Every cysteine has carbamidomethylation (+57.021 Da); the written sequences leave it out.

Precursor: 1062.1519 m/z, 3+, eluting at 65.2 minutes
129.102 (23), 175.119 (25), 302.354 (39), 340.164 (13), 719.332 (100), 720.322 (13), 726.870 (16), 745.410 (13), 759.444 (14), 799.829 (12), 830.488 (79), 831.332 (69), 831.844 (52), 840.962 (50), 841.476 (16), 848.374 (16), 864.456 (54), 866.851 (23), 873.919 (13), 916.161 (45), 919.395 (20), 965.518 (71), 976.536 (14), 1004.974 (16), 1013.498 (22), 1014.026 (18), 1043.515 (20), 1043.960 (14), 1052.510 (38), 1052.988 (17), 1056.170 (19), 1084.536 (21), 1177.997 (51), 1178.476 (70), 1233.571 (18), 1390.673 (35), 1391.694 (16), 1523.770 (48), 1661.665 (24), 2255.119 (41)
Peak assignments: y_1 +R at 175.119, y_5 at 719.332, y_6 +E at 848.374, y_7 +A at 919.395, y_13 at 1661.665, y_13 2+ at 831.332, y_14 2+ +A at 866.851, y_21 2+ at 1177.997, b_6 at 759.444, b_7 +A at 830.488, b_14 2+ at 726.870, b_15 +A at 1523.770, b_23 2+ at 1233.571, p-H2O 3+ at 1056.170
Sequences that fit: {"KILFQEAPNGPGAEAPEEEEEAEPYM(+15.99)HR": 0.90}
Modifications: oxidation on M26
Elemental formula: C138H206N36O49S
Precursor mass error: -3.7 ppm
From protein: Serine/threonine-protein kinase TAO2 (TAOK2, Q9UL54)
Residues: 314-341

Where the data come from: Origin (species): Homo sapiens. The sample: material: cultured breast cancer cells. Proteolysis was carried out with trypsin. Acquired with HCD fragmentation.